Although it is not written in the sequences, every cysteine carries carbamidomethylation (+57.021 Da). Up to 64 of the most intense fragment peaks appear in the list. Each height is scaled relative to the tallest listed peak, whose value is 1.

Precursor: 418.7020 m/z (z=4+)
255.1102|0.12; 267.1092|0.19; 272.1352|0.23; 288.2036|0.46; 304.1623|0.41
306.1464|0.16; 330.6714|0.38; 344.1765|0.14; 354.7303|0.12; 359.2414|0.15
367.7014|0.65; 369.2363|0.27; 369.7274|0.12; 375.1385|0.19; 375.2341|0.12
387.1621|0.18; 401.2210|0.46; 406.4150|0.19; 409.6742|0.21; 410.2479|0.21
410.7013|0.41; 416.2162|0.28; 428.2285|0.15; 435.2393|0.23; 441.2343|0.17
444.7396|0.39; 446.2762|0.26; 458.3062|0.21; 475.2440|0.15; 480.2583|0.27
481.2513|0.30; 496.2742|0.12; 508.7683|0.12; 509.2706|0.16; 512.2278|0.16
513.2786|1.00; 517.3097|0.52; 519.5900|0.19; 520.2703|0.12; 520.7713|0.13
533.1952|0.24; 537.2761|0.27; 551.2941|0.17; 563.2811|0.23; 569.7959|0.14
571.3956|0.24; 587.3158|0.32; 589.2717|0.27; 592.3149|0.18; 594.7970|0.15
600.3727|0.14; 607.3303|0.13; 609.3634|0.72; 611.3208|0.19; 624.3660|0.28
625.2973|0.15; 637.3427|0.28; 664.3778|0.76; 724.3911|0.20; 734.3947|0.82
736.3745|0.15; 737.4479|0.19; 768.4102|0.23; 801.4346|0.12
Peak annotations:
664.3778: y6
517.3097: y5
288.2036: y2
401.2210: y7++
444.7396: y8++
481.2513: y14+++
537.2761: y11++
480.2583: y9++
446.2762: y4
519.5900: y15+++
387.1621: b3
306.1464: int. FAS
359.2414: y3
594.7970: y12++
801.4346: y7
508.7683: y10++
Shortlist:
* DDRPDGGASHFASAIR, 99%
Formula: C69H106N24O25 | Theoretical neutral mass: 1670.7761 Da | Matched intensity: 28% | Bonds covered: 14 of 15 | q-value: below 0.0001 | Source protein: Lipoyl synthase (lipA, Q1D4N0) | Location: 108-123 | Organism: Myxococcus xanthus | Measured neutral mass: 1670.779 Da

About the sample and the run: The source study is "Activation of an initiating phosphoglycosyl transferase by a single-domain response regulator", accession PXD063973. The sample was prepared from Myxococcus xanthus DK 1622. The sample: strain: DK1622 background; material: cells. enzyme=trypsin. These are HCD spectra acquired on Orbitrap Exploris 480.